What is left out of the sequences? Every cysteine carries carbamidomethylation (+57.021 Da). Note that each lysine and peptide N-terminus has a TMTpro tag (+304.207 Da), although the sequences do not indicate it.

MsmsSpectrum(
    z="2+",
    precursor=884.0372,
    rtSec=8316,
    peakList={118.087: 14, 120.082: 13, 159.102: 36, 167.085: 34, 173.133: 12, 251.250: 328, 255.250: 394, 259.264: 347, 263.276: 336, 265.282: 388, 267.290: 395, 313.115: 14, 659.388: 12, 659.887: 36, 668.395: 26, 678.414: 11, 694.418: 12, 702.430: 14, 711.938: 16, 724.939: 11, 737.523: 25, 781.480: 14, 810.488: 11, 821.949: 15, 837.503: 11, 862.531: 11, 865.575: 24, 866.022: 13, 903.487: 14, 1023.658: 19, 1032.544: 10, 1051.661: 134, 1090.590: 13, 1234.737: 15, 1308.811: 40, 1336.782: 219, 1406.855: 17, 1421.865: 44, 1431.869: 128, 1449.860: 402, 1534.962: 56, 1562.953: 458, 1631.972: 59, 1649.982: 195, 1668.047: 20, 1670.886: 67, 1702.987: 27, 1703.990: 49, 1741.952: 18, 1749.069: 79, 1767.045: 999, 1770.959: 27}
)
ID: KGAWPSTLLSV (prob. 99%)
Theoretical neutral mass: 1766.0588 Da
Bond coverage: 7 of 10
Protein match: Cathepsin Z (ctsz, Q9EPP7)
Location: 112-122
Protein's organism: Cricetulus griseus
Peptide ends: one end was not made by the enzyme
Stretches of unproven order: G2-A3, P5-T7
Peak assignments: y1 = 118.087, b7-H2O++ = 659.887, b1 = 737.523, b3 = 865.575, a4 = 1023.658, b4 = 1051.661, b7 = 1336.782, b8-H2O = 1431.869, b8 = 1449.860, a9 = 1534.962, b9 = 1562.953, b10-H2O = 1631.972, b10 = 1649.982

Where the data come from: Organism: Cricetulus griseus. The sample: run type: fraction series; strain: CHO-K1 GS; material: cells; extract: tryptic peptides, high pH reversed-phase fraction; fraction: fraction 4. The digest was prepared with trypsin. Instrument: timsTOF Pro.